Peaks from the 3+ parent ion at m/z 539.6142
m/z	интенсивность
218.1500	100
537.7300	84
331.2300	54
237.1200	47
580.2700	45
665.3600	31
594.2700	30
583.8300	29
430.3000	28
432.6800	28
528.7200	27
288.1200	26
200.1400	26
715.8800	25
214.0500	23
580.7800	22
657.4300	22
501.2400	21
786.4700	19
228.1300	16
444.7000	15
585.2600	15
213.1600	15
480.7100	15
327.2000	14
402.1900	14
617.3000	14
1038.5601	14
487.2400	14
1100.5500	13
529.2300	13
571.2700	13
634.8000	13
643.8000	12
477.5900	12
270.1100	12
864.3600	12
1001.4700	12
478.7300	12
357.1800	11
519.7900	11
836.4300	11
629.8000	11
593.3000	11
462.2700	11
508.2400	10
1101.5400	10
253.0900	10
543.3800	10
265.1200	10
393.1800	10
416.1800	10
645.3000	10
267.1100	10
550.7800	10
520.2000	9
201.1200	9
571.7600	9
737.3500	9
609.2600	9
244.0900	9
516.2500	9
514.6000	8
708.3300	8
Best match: GETYKDHENIVIAK, secure, 99%
Formula: C71H113N19O24 | Calculated monoisotopic mass: 1615.8206 Da | Precursor mass error: +0.1 ppm | Bond coverage: 11 of 13 | Protein match: Protein disulfide-isomerase (P4hb, P04785) | Location: 413-426 | Species: Rattus norvegicus | Termini: one end was not made by the enzyme | Residues whose order the peaks leave open: G1-E2, A13-K14
Annotated peaks:
m/z 200.1400: y2-18
m/z 201.1200: y2-17
m/z 213.1600: IV internal
m/z 218.1500: y2
m/z 265.1200: TY internal
m/z 267.1100: HE internal
m/z 270.1100: b3-18
m/z 288.1200: b3
m/z 327.2000: NIV internal
m/z 331.2300: y3
m/z 357.1800: ENI internal
m/z 416.1800: b7(2+)
m/z 430.3000: y4
m/z 462.2700: y8(2+)
m/z 477.5900: y12(3+)
m/z 480.7100: b8(2+)
m/z 508.2400: TYKD internal
m/z 519.7900: y9(2+)
m/z 528.7200: b9-18(2+)
m/z 537.7300: b9(2+)
m/z 543.3800: y5
m/z 583.8300: y10(2+)
m/z 585.2600: b10-18(2+)
m/z 594.2700: b10(2+)
m/z 634.8000: b11-18(2+)
m/z 643.8000: b11(2+)
m/z 657.4300: y6
m/z 665.3600: y11(2+)
m/z 715.8800: y12(2+)
m/z 786.4700: y7
m/z 1038.5601: y9

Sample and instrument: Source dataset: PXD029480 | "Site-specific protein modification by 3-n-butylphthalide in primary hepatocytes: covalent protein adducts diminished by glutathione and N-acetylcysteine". Derived from Rattus norvegicus. The protease used was trypsin. Instrument of acquisition: Q Exactive HF-X.